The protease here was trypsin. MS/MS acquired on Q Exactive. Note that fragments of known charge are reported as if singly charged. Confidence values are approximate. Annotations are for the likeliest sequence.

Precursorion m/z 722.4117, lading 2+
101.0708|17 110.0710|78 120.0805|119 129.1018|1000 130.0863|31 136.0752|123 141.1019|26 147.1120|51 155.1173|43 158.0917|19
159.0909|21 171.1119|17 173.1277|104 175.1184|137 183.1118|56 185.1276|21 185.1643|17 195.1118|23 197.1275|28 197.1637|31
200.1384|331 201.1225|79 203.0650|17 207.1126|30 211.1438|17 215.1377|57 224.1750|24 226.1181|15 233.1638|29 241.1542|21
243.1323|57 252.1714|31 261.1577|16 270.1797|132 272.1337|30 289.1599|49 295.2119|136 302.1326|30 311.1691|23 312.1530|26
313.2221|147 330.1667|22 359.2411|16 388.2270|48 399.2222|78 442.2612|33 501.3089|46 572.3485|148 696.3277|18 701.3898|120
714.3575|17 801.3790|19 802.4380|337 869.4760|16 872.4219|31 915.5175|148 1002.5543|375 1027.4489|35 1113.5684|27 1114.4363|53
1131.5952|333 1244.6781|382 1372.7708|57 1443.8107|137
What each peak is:
* 175.1184 = y1 +R
* 289.1599 = y2 +N
* 388.2270 = y3 +V
* 501.3089 = y4 +L
* 572.3485 = y5 +A
* 701.3898 = y6 +E
* 802.4380 = y7 +T
* 915.5175 = y8 +L
* 1002.5543 = y9 +S
* 1131.5952 = y10 +E
* 1244.6781 = y11 +L
* 1372.7708 = y12 +K
* 200.1384 = b2 +AK
* 313.2221 = b3 +L
* 442.2612 = b4 +E
* 158.0917 = y1-NH3
* 272.1337 = y2-NH3
* 183.1118 = b2-NH3
* 295.2119 = b3-H2O
* 1443.8107 = precursor
* 173.1277 = internal SL-CO
* 185.1276 = internal AL
* 197.1275 = internal LT-H2O
* 201.1225 = internal SL
* 215.1377 = internal LT
* 243.1323 = internal LE
* 302.1326 = internal TEA
* 312.1530 = internal LES-H2O
* 330.1667 = internal LES
Best candidate: AKLESLTEALVNR
Confidence in the match: 99%
Other contenders: none close
Precursor mass error: -0.3 ppm
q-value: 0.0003
Neutral mass: 1442.809 Da